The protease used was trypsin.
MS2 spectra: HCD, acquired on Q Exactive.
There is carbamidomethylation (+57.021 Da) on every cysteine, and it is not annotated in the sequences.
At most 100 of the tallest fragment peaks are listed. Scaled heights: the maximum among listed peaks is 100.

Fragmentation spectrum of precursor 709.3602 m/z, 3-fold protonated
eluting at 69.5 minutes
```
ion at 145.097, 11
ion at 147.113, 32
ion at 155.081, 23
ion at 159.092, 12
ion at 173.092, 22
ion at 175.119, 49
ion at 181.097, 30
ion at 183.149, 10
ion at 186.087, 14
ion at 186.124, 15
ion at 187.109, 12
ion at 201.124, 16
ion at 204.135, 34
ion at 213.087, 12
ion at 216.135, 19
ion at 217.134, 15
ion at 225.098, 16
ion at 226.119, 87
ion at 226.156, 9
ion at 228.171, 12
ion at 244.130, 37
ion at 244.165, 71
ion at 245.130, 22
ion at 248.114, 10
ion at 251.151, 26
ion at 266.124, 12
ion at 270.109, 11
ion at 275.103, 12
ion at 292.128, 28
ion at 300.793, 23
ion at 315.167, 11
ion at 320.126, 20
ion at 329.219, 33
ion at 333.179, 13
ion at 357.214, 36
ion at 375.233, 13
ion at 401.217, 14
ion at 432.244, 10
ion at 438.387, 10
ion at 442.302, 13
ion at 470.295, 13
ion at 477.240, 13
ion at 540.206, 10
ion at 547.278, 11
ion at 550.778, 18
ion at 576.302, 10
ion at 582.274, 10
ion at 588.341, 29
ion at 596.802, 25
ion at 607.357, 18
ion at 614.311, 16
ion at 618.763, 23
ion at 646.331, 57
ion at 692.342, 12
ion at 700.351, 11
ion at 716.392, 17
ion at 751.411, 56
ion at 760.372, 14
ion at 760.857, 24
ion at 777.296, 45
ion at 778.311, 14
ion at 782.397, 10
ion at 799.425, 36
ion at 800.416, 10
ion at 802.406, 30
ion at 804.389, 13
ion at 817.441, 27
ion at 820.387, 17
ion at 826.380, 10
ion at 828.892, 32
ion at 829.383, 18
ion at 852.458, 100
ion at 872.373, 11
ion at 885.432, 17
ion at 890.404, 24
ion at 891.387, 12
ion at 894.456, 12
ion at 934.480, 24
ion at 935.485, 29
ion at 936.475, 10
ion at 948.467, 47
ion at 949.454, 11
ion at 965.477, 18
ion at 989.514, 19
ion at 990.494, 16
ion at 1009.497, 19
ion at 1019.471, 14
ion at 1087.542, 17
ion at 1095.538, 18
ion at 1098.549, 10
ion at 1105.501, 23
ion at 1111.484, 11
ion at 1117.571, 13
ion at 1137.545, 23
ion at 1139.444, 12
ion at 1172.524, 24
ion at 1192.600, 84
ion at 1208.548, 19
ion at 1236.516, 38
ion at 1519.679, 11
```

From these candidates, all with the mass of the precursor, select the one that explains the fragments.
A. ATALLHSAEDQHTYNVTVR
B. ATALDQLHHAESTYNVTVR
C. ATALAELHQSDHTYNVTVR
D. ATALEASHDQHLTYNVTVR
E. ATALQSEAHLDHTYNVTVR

Choose A, ATALLHSAEDQHTYNVTVR. How many b and y ions does each candidate match? 16 for A, 9 for B, 12 for C, 9 for D and 11 for E.

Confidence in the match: 99%
Peaks accounted for: 145.097 -> a2; 155.081 -> b2-H2O; 173.092 -> b2; 175.119 -> y1; 216.135 -> a3; 226.119 -> b3-H2O; 244.130 -> b3; 315.167 -> int. NVT; 329.219 -> a4; 357.214 -> b4; 375.233 -> y3; 442.302 -> a5; 470.295 -> b5; 550.778 -> y9-NH3(2+); 588.341 -> y5; 607.357 -> b6; 751.411 -> y6; 760.857 -> b14-H2O(2+); 828.892 -> y14(2+); 852.458 -> y7; 885.432 -> y15(2+); 989.514 -> y8; 1009.497 -> b10; 1117.571 -> y9; 1137.545 -> b11
Probably mixed in: M[+15.9949]EKDEQIPDGM[+15.9949]CIDVEGK (3+, m/z 709.31): 147.113 -> y1; 204.135 -> y2; 333.179 -> y3; 432.244 -> y4; 820.387 -> y7; 1236.516 -> y11